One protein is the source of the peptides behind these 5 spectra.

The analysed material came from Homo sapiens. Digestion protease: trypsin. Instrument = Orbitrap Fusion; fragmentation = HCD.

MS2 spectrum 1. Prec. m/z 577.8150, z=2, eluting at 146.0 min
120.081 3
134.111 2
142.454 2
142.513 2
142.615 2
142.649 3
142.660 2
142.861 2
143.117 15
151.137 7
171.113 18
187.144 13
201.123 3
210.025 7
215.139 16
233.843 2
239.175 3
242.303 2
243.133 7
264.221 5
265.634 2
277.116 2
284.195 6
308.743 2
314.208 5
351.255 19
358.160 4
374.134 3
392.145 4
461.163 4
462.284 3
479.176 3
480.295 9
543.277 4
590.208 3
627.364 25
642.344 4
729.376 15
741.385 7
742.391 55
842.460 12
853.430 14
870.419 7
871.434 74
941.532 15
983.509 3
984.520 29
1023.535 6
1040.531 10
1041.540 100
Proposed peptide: LGLEDFESLK[+4.0251], 0.99
Assigned peaks: 151.14 [y1+]; 264.22 [y2+]; 351.26 [y3+]; 480.30 [y4+]; 627.36 [y5+]; 742.39 [y6+]; 871.43 [y7+]; 984.52 [y8+]; 1041.54 [y9+]; 171.11 [b2+]; 284.20 [b3+]; 134.11 [y1-NH3+]; 462.28 [y4-H2O+]; 853.43 [y7-H2O+]; 1023.54 [y9-H2O+]; 143.12 [a2+]; 201.12 [internal SL]; 215.14 [internal LE-CO]; 243.13 [internal LE]; 277.12 [internal FE]; 358.16 [internal LED]; 374.13 [internal EDF-H2O]; 392.15 [internal EDF]; 479.18 [internal DFES]; 120.08 [imm. F]

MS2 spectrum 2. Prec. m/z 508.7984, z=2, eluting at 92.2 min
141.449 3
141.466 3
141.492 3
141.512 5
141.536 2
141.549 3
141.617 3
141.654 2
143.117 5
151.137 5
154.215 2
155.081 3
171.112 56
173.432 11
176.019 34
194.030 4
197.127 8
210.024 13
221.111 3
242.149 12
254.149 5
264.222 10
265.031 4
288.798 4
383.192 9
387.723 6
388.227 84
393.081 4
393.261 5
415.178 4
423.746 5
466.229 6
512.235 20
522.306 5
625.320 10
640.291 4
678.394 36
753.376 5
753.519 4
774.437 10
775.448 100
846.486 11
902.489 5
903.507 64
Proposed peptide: IGAPGVEEIK[+4.0251], 0.99
Assigned peaks: 151.14 [y1+]; 264.22 [y2+]; 393.26 [y3+]; 522.31 [y4+]; 678.39 [y6+]; 775.45 [y7+]; 388.23 [y7++]; 846.49 [y8+]; 423.75 [y8++]; 903.51 [y9+]; 171.11 [b2+]; 242.15 [b3+]; 753.38 [b8+]; 143.12 [a2+]; 155.08 [internal PG]; 254.15 [internal PGV]; 383.19 [internal PGVE]; 415.18 [internal GVEE]; 512.24 [internal PGVEE]; 625.32 [internal PGVEEI]

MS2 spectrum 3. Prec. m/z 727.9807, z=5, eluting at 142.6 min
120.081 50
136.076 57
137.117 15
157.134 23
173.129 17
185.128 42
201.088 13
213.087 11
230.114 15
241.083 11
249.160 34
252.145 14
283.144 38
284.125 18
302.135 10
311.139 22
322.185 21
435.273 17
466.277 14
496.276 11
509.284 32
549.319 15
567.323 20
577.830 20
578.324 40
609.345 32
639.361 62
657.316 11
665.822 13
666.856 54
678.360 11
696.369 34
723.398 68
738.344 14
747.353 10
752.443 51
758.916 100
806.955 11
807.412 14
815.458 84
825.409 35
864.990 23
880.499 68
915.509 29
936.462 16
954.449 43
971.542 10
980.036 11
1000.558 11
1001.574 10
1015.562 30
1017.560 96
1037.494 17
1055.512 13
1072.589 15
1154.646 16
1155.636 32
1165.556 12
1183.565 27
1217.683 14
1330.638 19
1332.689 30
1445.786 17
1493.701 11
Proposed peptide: K[+8.0142]DTLTEEETQFYIAETVLAIDSIHQLGFIHR[+10.0083], 0.99
Assigned peaks: 185.13 [y1+]; 322.19 [y2+]; 435.27 [y3+]; 639.36 [y5+]; 752.44 [y6+]; 880.50 [y7+]; 1017.56 [y8+]; 509.28 [y8++]; 1217.68 [y10+]; 609.35 [y10++]; 1332.69 [y11+]; 666.86 [y11++]; 1445.79 [y12+]; 723.40 [y12++]; 758.92 [y13++]; 815.46 [y14++]; 864.99 [y15++]; 915.51 [y16++]; 980.04 [y17++]; 1015.56 [y18++]; 252.15 [b2+]; 466.28 [b4+]; 567.32 [b5+]; 696.37 [b6+]; 825.41 [b7+]; 954.45 [b8+]; 1055.51 [b9+]; 1183.57 [b10+]; 1330.64 [b11+]; 665.82 [b11++]; 1493.70 [b12+]; 747.35 [b12++]; 806.96 [y14-NH3++]; 971.54 [y17-NH3++]; 549.32 [b5-H2O+]; 678.36 [b6-H2O+]; 807.41 [b7-H2O+]; 1037.49 [b9-H2O+]; 1165.56 [b10-H2O+]; 657.32 [b11-NH3++]; 738.34 [b12-H2O++]; 201.09 [internal AE]; 230.11 [internal TQ]; 283.14 [internal FY-CO]; 284.13 [internal AET-H2O]; 302.14 [internal AET]; 311.14 [internal FY]; 120.08 [imm. F]; 136.08 [imm. Y]

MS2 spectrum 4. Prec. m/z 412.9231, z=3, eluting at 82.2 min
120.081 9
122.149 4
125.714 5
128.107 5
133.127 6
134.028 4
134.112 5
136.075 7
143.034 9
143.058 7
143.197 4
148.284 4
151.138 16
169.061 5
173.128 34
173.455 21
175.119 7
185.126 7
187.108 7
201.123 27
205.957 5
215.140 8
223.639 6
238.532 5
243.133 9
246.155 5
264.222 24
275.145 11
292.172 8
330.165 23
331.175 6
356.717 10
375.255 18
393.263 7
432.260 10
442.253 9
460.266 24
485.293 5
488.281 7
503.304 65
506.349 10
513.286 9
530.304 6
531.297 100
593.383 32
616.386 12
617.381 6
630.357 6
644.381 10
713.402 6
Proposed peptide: ER[+6.0201]PAAISIEIK[+4.0251], 0.99
Assigned peaks: 151.14 [y1+]; 264.22 [y2+]; 393.26 [y3+]; 506.35 [y4+]; 593.38 [y5+]; 292.17 [b2+]; 460.27 [b4+]; 531.30 [b5+]; 644.38 [b6+]; 133.13 [y1-H2O+]; 134.11 [y1-NH3+]; 375.26 [y3-H2O+]; 275.15 [b2-NH3+]; 442.25 [b4-H2O+]; 513.29 [b5-H2O+]; 713.40 [b7-H2O+]; 503.30 [a5+]; 616.39 [a6+]; 173.13 [internal IS-CO]; 201.12 [internal IS]; 215.14 [internal IE-CO]; 243.13 [internal IE]; 330.17 [internal SIE]

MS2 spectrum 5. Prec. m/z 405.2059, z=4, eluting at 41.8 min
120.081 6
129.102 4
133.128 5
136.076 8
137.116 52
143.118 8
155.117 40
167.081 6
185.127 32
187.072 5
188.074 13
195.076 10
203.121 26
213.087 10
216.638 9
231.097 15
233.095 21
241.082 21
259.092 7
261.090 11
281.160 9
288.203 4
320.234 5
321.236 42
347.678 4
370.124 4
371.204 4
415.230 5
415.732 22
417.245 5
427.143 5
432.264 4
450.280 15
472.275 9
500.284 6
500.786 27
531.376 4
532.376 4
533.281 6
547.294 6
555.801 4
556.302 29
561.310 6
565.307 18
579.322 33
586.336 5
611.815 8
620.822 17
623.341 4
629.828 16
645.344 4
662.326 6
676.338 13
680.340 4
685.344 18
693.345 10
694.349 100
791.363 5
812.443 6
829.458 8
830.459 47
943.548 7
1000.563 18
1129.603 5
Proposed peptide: VMEEEGLK[+8.0142]DEEK[+8.0142]R[+10.0083], 0.99
Assigned peaks: 185.13 [y1+]; 321.24 [y2+]; 450.28 [y3+]; 579.32 [y4+]; 694.35 [y5+]; 347.68 [y5++]; 830.46 [y6+]; 415.73 [y6++]; 943.55 [y7+]; 472.28 [y7++]; 1000.56 [y8+]; 500.79 [y8++]; 1129.60 [y9+]; 565.31 [y9++]; 629.83 [y10++]; 216.64 [y3-H2O++]; 561.31 [y4-H2O+]; 281.16 [y4-H2O++]; 676.34 [y5-H2O+]; 812.44 [y6-H2O+]; 556.30 [y9-H2O++]; 620.82 [y10-H2O++]; 685.34 [y11-H2O++]; 203.12 [a2+]; 187.07 [internal EG]; 231.10 [internal EE-CO]; 233.10 [internal ME-CO]; 241.08 [internal EE-H2O]; 259.09 [internal EE]; 261.09 [internal ME]

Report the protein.
Serine/threonine-protein kinase 38 (STK38, Q15208).

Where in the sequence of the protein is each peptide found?
VMEEEGLKDEEKR (51-63), LGLEDFESLK (84-93), KDTLTEEETQFYIAETVLAIDSIHQLGFIHR (181-211), IGAPGVEEIK (368-377), ERPAAISIEIK (392-402).

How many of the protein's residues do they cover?
16% of the sequence (75 out of 465 residues).